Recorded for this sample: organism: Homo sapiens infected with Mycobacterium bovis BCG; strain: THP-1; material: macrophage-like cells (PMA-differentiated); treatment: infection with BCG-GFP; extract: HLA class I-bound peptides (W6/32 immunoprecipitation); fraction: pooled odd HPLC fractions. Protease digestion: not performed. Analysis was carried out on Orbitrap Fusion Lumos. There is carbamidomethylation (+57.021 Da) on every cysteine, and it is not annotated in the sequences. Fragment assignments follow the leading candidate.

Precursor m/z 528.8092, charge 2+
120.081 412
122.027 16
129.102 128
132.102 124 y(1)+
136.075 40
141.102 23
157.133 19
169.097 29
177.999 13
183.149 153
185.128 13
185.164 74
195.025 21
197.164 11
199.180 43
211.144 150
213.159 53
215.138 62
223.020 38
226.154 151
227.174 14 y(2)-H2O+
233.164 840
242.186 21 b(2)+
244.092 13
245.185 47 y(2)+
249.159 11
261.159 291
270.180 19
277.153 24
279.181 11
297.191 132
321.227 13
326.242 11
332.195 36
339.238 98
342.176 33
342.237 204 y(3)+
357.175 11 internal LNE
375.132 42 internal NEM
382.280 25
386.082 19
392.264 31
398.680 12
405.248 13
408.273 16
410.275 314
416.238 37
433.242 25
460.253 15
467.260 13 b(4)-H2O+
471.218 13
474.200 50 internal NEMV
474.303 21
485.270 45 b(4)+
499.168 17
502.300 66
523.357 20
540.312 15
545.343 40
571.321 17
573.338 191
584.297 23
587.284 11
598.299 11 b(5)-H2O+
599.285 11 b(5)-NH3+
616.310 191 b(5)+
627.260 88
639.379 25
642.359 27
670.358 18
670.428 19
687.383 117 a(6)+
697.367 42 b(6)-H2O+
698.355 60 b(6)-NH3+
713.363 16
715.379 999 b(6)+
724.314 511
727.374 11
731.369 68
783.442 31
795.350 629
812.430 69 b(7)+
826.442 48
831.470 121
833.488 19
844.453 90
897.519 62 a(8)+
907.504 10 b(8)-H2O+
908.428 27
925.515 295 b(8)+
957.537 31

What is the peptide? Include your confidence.
KLNEMVPLI
Conf.: very high, 99%